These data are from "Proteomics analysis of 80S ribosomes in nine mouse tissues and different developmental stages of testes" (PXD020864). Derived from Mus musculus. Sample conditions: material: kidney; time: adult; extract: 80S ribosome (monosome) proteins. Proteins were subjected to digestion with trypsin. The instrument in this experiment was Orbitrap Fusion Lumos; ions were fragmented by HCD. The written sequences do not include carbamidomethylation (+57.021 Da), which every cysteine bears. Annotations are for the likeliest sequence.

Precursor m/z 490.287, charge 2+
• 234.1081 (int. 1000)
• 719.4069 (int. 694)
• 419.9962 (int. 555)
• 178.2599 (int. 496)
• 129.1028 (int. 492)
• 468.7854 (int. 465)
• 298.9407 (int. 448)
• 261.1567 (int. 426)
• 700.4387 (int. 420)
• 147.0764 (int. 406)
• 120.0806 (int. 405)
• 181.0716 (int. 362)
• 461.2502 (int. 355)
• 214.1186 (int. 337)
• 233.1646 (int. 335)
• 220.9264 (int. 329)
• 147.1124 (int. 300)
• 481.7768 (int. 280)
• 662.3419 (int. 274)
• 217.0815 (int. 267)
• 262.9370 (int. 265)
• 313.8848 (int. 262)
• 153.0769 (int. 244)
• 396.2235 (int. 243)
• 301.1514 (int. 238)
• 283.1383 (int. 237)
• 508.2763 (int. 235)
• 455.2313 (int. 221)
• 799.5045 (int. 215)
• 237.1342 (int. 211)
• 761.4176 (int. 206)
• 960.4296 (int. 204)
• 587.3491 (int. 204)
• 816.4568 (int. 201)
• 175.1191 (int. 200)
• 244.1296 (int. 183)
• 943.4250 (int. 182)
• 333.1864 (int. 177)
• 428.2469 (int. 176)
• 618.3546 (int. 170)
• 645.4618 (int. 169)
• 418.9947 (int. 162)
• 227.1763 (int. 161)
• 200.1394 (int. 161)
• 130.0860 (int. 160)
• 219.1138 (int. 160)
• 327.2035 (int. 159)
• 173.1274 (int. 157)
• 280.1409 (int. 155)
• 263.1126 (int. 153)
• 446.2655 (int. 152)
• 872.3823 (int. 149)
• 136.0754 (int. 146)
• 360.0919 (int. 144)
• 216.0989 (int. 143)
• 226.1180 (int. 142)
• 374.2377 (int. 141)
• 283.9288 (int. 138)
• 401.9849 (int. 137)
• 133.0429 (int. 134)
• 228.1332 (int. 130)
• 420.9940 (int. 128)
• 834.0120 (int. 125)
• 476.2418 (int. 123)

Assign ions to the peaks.
y1 +K 147.11 | y2 +N 261.16 | y3 +L 374.24 | y5 +NV 587.35 | y6 +L 700.44 | y7 +V 799.50 | b1 +[+43.0058]-H 181.07 | b2 +V 280.14 | b6 719.41 | y1-H2O 129.10 | y1-NH3 130.09 | y2-NH3 244.13 | a1 153.08 | prec-NH3 2+ 481.78 | int. VLN 327.20

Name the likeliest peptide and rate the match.
[+43.0058]-HVLNVLNK 85%; else other 15%